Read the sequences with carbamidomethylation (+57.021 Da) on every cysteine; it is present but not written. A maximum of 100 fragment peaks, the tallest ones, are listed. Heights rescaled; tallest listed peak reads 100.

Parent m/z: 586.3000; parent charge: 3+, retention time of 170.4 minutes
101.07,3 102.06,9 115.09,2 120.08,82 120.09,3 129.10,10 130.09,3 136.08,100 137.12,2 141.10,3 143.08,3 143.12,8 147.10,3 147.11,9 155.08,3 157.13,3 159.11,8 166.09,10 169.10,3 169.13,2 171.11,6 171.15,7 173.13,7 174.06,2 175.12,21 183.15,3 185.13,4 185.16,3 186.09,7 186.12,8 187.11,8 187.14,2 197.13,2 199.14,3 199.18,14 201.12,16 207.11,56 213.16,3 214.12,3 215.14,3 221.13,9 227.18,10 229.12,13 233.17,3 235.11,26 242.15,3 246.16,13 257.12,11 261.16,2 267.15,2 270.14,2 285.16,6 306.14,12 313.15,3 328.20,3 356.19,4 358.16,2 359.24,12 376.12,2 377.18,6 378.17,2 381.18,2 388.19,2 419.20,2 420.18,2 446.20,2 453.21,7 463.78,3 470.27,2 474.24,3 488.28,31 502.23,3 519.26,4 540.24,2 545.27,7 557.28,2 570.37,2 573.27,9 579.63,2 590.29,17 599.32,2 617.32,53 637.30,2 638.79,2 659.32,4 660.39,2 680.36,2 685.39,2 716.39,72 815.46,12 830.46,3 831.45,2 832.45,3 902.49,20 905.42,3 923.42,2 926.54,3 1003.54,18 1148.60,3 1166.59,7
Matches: {"AYAANVYTSVVEELAR as its M+1 isotope": "90%"}
Modifications: none | Molecular formula: C78H122N20O26 | Calculated monoisotopic mass: 1754.8839 Da | Intensity explained: 67% | From protein: Epididymis-specific alpha-mannosidase (MAN2B2, Q9Y2E5) | Protein positions: 51-66 | Protein's organism: Homo sapiens | Residues whose order the peaks leave open: A1-Y2, N5-V6
Peak annotations: immonium E (102.06); internal AA-CO (115.09); immonium Y (136.08); internal AA (143.08); internal LA-CO (157.13); internal SV-CO (159.11); internal SV-H2O (169.10); internal VV-CO (171.15); y1 (175.12); internal LA (185.13); internal AN (186.09); internal NV-CO (186.12); internal SV (187.11); internal VV (199.14); internal VE-CO (201.12); a2 (207.11); internal NV (214.12); internal VE (229.12); b2 (235.11); y2 (246.16); internal AAN (257.12); internal ANV (285.16); b3 (306.14); internal AANV (356.19); internal VEE (358.16); y3 (359.24); b4 (377.18); y4-H2O (470.27); y4 (488.28); b6-NH3 (573.27); b6 (590.29); y5 (617.32); y6 (716.39); y7 (815.46); y8 (902.49); b9-H2O (923.42); y9 (1003.54); y10-H2O (1148.60); y10 (1166.59)

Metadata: Material from Homo sapiens was analysed. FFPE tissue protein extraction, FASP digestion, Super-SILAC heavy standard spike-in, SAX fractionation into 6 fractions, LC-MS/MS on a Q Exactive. Digestion enzyme: trypsin. Fragmentation by HCD.